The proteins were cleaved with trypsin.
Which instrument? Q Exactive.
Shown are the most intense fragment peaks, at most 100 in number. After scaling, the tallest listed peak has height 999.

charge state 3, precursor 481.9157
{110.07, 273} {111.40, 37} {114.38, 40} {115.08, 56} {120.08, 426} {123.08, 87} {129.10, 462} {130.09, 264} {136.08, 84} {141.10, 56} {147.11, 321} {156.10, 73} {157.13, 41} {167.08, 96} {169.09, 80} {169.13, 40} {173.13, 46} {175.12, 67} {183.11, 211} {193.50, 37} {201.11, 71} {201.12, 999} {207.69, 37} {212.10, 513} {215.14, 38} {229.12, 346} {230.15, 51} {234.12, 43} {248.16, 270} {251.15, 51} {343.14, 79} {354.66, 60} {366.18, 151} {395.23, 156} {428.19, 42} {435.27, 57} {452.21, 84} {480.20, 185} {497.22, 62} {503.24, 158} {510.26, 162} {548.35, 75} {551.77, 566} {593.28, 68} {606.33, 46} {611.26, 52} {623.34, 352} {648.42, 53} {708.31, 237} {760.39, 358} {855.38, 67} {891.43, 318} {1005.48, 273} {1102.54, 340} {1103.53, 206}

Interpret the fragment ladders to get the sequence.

For the precursor at m/z 481.9157 in charge state 3+, the neutral mass is 1442.725 Da.

Here is the y series, read from the C-terminus and starting from water plus a proton (19.018):
y1 147.11: +128.09 = K
y2 248.16: +101.05 = T
y3 395.23: +147.07 = F
y4 510.26: +115.03 = D
y5 623.34: +113.08 = L/I
y6 760.39: +137.05 = H
y7 891.43: +131.04 = M
y8 1005.48: +114.05 = N
y9 1102.54: +97.06 = P
From the final y ion to the full peptide (MH+): 341.19 = residues left unassigned

Together the steps give {341.19}PNMHLDFTK, with each open stretch written as its mass. L is written for L/I.

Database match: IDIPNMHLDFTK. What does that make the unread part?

IDI accounts for the 341.19 gap (calc. 341.195).
Calculated mass 1442.723 Da; observed 1442.725 Da.

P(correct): 99%
Assigned peaks:
y1 147.11
y2 248.16
y3 395.23
y4 510.26
y5 623.34
y6 760.39
y7 891.43
y8 1005.48
y8^2 503.24
y9 1102.54
y9^2 551.77
b2 229.12
y1-H2O 129.10
y1-NH3 130.09
y2-H2O 230.15
a2 201.12
PN internal 212.10
HL internal 251.15
PNM internal 343.14
HLD internal 366.18
PNMH internal 480.20
MHLD internal 497.22
PNMHL internal 593.28
PNMHLD internal 708.31
immonium H 110.07
immonium F 120.08